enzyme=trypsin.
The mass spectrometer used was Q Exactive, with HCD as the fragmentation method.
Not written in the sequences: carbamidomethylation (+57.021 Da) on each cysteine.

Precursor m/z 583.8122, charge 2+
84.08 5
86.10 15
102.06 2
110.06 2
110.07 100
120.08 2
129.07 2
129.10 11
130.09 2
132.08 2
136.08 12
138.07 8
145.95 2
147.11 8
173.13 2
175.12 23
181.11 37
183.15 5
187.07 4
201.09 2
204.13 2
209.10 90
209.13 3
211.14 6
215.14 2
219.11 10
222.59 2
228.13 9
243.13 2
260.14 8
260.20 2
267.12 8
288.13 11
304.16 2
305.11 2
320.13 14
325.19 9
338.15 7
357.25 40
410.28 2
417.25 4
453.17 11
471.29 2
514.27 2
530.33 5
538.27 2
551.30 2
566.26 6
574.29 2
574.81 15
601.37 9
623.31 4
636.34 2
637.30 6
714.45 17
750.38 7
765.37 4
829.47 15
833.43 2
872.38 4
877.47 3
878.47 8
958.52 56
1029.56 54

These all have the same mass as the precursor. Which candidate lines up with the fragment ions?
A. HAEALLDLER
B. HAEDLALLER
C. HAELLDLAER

HAEDLALLER, candidate B.

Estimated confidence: 99%
Assigned peaks:
immonium L/I 86.10
immonium E 102.06
immonium H 110.07
y1 175.12
a2 181.11
int(AE) 201.09
b2 209.10
int(LE-CO) 215.14
int(LE) 243.13
y2 304.16
b3-H2O 320.13
b3 338.15
y3 417.25
b4 453.17
y4 530.33
a5 538.27
b5 566.26
precursor-H2O++ 574.81
y5 601.37
b6 637.30
y6 714.45
b7 750.38
y7 829.47
y8 958.52
y9 1029.56